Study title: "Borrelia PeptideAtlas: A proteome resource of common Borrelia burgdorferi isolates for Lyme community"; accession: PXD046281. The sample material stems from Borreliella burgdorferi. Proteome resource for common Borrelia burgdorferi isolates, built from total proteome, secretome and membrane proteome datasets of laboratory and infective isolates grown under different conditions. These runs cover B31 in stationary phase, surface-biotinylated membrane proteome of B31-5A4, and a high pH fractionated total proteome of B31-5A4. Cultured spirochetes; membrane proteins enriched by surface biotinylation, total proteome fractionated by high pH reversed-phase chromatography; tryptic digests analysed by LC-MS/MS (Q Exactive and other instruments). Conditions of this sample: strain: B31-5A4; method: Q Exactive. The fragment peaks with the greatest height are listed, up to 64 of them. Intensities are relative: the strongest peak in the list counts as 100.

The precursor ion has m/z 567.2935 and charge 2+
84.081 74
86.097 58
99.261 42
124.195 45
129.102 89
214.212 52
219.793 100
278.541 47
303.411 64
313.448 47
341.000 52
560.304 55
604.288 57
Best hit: none found
Neutral mass: 1132.572 Da